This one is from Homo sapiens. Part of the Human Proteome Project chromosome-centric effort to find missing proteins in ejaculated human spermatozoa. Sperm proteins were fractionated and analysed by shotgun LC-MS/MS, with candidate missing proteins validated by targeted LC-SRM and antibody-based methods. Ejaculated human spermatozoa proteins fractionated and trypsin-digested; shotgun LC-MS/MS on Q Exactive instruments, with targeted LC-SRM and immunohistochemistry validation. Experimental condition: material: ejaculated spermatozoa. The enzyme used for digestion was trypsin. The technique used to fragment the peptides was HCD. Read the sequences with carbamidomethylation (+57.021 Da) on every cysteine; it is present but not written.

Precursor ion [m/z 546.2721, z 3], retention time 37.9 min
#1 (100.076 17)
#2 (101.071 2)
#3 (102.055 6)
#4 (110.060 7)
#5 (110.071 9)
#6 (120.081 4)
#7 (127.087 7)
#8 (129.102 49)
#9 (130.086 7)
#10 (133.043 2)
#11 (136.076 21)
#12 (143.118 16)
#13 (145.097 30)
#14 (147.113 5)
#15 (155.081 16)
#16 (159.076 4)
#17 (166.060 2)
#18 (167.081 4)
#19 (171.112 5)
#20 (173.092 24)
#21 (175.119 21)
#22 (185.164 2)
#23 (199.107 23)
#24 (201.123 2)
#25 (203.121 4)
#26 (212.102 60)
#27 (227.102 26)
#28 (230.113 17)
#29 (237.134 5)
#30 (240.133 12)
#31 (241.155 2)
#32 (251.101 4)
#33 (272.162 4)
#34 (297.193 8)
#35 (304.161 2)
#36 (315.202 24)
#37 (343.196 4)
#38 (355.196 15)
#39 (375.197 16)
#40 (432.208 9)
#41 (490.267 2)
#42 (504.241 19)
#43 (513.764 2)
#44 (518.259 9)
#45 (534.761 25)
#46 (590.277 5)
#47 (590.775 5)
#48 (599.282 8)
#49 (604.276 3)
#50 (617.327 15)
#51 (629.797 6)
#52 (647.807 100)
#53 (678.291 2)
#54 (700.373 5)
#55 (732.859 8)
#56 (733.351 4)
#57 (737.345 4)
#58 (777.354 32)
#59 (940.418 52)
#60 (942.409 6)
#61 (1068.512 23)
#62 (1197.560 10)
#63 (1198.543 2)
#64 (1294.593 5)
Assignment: ATGLPEKYCIEAER
Certainty: 99%
PTMs: only the fixed ones; Formula: C70H113N19O24S; Intensity explained: 77%; Backbone bonds with an ion: 12 of 13; Source protein: Cilia- and flagella-associated protein 45 (CFAP45, Q9UL16); Protein positions: 527-540; Organism: Homo sapiens
Explained peaks: 102.055 immonium E, 133.043 immonium C(cam), 136.076 immonium Y, 143.118 int. GL-28, 145.097 a2, 155.081 b2-18, 159.076 int. TG, 171.112 int. GL, 173.092 b2, 175.119 y1, 199.107 int. PE-28, 212.102 b3-18, 227.102 int. PE, 230.113 b3, 272.162 int. TGL, 304.161 y2, 315.202 a4, 343.196 b4, 355.196 int. PEK, 375.197 y3, 504.241 y4, 518.259 int. PEKY, 534.761 y8(2+), 590.277 y9-18(2+), 590.775 y9-18(2+)+i, 599.282 y9(2+), 617.327 y5, 647.807 y10(2+), 678.291 int. PEKYC, 732.859 y12(2+), 777.354 y6, 940.418 y7, 1068.512 y8, 1197.560 y9